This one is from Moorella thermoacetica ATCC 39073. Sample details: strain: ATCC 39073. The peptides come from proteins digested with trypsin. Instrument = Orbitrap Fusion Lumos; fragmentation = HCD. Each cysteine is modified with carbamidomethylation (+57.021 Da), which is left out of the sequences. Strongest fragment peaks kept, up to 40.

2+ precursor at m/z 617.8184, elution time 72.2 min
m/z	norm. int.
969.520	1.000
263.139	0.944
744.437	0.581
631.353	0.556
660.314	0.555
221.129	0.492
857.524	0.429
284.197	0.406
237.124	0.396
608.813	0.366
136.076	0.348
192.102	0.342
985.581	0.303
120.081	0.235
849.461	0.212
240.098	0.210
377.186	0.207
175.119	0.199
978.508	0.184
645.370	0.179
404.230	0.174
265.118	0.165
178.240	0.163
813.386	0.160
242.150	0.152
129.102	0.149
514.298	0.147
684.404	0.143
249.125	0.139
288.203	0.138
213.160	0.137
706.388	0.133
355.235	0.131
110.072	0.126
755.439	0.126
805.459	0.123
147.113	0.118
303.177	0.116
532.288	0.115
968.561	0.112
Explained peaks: y1 = 147.11, y3 = 404.23, y4 = 532.29, y5 = 645.37, y7 = 849.46, y8 = 978.51, y1-H2O = 129.10, b2-NH3 = 240.10, b7-H2O = 813.39, prec-H2O++ = 608.81, immonium F = 120.08
Top hit: QQEGFLQWAK
Confidence: 99%
Mods: none | Elemental formula: C57H83N15O16 | Theoretical neutral mass: 1233.6142 Da | Mass error: +6.5 ppm | Share of listed intensity explained: 19% | Backbone bonds with an ion: 6 of 9 | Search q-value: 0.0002